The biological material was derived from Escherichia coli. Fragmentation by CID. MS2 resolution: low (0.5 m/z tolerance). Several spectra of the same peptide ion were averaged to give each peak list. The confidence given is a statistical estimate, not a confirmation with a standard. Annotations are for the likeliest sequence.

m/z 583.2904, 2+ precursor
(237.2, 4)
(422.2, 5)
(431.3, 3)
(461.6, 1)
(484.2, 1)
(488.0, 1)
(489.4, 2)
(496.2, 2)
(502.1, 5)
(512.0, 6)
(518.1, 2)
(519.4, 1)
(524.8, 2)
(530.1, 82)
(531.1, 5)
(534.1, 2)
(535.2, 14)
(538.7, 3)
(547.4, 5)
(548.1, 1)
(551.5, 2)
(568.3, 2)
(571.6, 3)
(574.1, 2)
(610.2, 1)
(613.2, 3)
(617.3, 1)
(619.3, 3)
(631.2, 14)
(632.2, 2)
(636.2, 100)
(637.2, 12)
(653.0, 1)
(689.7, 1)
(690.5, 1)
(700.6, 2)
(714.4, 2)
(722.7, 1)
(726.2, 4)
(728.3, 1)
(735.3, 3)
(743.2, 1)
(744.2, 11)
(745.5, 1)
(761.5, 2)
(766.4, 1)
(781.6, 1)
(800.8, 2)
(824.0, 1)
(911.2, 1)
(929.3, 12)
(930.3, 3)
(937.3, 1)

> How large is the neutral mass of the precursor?
M = (m/z − 1.00728) × 2 = 1164.566 Da.

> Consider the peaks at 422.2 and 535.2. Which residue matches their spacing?
Taking the difference yields 113.0, in agreement with leucine or isoleucine (L/I), residue mass 113.1.

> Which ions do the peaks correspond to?
y2 +FA at 237.2 | y4 +GQ at 422.2 | y5 +L at 535.2 | y6 +T at 636.2 | y7 +V at 735.3 | b4 at 431.3 | b5 +V at 530.1 | b6 +T at 631.2 | b7 +L at 744.2 | b9 +GQ at 929.3 | y6-NH3 at 619.3 | b5-H2O at 512.0 | b6-H2O at 613.2 | b7-H2O at 726.2 | a5 at 502.1 | parent-H2O++ at 574.1 | b5 13C at 531.1 | b6 13C at 632.2 | y6 13C at 637.2 | b9 13C at 930.3

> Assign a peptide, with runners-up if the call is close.
DLSDVTLGQFA - high

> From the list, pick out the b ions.
b4, b5, b6, b7 and b9.

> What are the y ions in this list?
y2, y4, y5, y6 and y7.

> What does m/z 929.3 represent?
The peak at m/z 929.3 comes from b9, that is, the first 9 residues (DLSDVTLGQ), charge 1+.

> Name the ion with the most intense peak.
That peak, m/z 636.2, is y6: the last 6 residues (TLGQFA), charge 1+.